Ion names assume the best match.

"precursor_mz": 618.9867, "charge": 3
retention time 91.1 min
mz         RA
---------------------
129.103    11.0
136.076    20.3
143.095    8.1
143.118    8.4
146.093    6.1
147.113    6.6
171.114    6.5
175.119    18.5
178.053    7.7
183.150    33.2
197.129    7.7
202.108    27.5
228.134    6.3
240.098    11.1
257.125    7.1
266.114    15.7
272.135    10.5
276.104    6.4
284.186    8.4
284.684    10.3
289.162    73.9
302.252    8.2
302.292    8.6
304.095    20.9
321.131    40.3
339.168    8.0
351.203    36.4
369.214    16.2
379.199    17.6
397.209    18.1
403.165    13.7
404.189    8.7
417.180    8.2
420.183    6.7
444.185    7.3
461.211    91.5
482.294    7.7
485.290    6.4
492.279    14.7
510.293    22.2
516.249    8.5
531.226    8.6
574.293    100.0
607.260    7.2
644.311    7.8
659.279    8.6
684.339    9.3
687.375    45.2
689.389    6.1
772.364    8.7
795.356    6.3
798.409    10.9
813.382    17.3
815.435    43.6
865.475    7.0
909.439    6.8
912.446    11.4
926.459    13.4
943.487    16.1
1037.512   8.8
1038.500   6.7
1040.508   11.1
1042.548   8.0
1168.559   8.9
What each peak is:
- y1+, 175.119
- y2+, 289.162
- y3+, 404.189
- y4+, 461.211
- y5+, 574.293
- y6+, 687.375
- y7+, 815.435
- y8+, 943.487
- b4+, 397.209
- b5+, 510.293
- b6+, 684.339
- b7+, 813.382
- b8+, 912.446
- b9+, 1040.508
- b10+, 1168.559
- y2-NH3+, 272.135
- y4-NH3+, 444.185
- y7-NH3+, 798.409
- y8-NH3+, 926.459
- b3-H2O+, 266.114
- b4-H2O+, 379.199
- b5-H2O+, 492.279
- a4+, 369.214
- a5+, 482.294
- int. LG-CO, 143.118
- int. LG, 171.114
- int. VQ, 228.134
- int. QQ, 257.125
- int. C[Propionamide]E, 304.095
- int. C[Propionamide]EV, 403.165
- int. IC[Propionamide]E, 417.180
- int. IC[Propionamide]EV, 516.249
- int. C[Propionamide]EVQ, 531.226
Call: EGPIIC[Propionamide]EVQQLLGDNR
Reliability: 90%
Alternatives: none close
PTMs: propionamide on C6; Chemical formula: C78H131N23O27S; Precursor mass error: +4.2 ppm; Matched intensity: 66%; Bond coverage: 12 of 15; Protein match: ATP synthase subunit beta, chloroplastic (atpB, D1J7B4); Residues: 47-62; Species: Ectocarpus siliculosus; Measured neutral mass: 1853.938 Da; Residues the ladder does not order: E1-I4

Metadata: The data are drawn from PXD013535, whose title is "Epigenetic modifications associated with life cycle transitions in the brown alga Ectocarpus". Biological source: Ectocarpus siliculosus. Conditions of this sample: strain: Ec32; material: histones from isolated nuclei; extract: acid-extracted histones, SDS-PAGE gel band, protease digest. The peptides result from digestion with trypsin. The spectra come from Q Exactive HF-X, and fragmentation was by HCD.